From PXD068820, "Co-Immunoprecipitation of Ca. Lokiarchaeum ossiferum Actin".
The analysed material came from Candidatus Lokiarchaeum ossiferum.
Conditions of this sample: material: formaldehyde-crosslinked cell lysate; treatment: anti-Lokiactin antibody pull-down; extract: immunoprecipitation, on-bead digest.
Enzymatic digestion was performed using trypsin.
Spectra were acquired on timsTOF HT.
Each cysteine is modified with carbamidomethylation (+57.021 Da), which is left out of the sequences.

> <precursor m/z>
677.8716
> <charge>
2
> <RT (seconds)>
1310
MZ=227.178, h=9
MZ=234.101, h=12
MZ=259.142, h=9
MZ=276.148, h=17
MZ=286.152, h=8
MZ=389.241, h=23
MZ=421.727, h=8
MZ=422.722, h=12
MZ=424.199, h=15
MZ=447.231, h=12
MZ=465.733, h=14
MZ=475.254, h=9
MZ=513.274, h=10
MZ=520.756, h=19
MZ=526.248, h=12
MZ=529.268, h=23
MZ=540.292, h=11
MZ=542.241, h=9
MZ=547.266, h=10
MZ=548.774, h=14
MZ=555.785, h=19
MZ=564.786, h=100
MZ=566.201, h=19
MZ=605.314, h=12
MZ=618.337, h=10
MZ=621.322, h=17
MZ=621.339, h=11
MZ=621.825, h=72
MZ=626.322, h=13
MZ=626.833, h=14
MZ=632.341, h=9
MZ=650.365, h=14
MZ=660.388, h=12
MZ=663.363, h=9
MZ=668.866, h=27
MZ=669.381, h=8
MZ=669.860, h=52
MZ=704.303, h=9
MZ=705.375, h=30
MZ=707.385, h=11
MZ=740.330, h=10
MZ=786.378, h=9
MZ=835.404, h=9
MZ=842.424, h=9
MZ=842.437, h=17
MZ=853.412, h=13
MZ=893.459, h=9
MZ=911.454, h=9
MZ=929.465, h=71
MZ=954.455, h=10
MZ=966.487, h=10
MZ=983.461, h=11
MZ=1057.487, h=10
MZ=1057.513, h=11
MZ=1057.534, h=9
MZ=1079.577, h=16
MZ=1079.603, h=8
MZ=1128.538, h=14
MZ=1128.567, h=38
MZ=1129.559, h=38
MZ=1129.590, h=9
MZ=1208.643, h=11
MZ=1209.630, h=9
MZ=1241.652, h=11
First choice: LLAQSHSTQLEK
Confidence: near certain, 99%
Next best: none close
Modifications: none | Elemental formula: C58H99N17O20 | Calculated mass: 1353.7252 Da | Bond coverage: 10 of 11 | From protein: Large ribosomal subunit protein uL18 (rpl18, A0ABY6HXU5) | Position in protein: 58-69
Interpreted peaks: 564.786 (y10^2) | 929.465 (y8) | 1128.567 (y10) | 705.375 (y6) | 668.866 (p-H2O^2) | 529.268 (y9^2) | 389.241 (y3) | 520.756 (y9-NH3^2) | 555.785 (y10-H2O^2) | 842.437 (y7) | 621.322 (y11^2) | 1079.577 (b10) | 650.365 (b6) | 540.292 (b10^2) | 1241.652 (y11) | 1208.643 (b11) | 966.487 (b9) | 618.337 (y5) | 227.178 (b2) | 911.454 (y8-H2O) | 632.341 (b6-H2O) | 1057.534 (y9) | 421.727 (y7^2)